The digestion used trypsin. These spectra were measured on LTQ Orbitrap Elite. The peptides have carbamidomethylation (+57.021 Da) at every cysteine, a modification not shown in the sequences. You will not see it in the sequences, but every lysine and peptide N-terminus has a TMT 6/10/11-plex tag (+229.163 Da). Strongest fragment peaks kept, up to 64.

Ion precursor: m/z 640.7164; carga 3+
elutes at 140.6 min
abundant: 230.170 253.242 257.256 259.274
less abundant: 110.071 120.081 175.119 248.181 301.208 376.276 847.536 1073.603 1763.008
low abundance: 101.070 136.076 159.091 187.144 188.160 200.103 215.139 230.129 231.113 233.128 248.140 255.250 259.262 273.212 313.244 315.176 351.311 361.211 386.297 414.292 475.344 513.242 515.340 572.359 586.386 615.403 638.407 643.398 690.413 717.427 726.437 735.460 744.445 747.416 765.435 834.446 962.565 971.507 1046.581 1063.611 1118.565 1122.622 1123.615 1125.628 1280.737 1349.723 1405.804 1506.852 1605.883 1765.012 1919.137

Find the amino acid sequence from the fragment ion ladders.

In neutral form, the 3+ precursor at m/z 640.7164 has a mass of 1919.127 Da.

y-ion ladder, read starting at the C-terminus, from H2O plus a proton (19.018):
y1 175.119: +156.101 = R
y(n) 847.536: +672.417 = a gap of unknown composition
y(n) 962.565: +115.029 = D
y(n) 1063.611: +101.046 = T
y(n) 1405.804: +342.193 = a gap that may be R + W (this step gives no order)
y(n) 1506.852: +101.048 = T
Subtract the last y ion from the whole peptide (MH+): 413.28 = a gap that may be A + L/I, after taking off the terminal +229.16 (this step gives no order)

The b-ion series, read from the N-terminus, with a start of 1.007 (one proton):
b1 301.208: +300.201 = A with the terminal +229.16
b2 414.292: +113.084 = L/I
b3 515.340: +101.048 = T
b4 572.359: +57.019 = G
b5 643.398: +71.039 = A
b6 744.445: +101.047 = T
b(n) 1073.603: +329.158 = a gap of unknown composition

The complement of y 1063.611 lies 113.09 from b 744.445: L/I

These steps get as far as ALTGATLTD[672.417 Da]R, leaving the gaps open. Read L as L or I.

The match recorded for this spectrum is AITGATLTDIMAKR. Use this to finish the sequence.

672.417 Da is IMAK(+229.16), whose residues add up to 672.420.
Calculated mass 1919.128 Da; observed 1919.127 Da.

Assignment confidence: 0.99
Explained peaks:
* 230.17 = whole tag
* 175.12 = y1
* 847.54 = y5
* 301.21 = b1
* 1073.60 = b9
* 744.45 = b6
* 643.40 = b5
* 572.36 = b4
* 1506.85 = y12
* 414.29 = b2
* 1405.80 = y11
* 717.43 = y4-NH3
* 273.21 = a1
* 1063.61 = y7
* 586.39 = y3-NH3
* 515.34 = b3
* 962.57 = y6
* 1046.58 = y7-NH3
* 726.44 = b6-H2O
* 615.40 = a5
* 386.30 = a2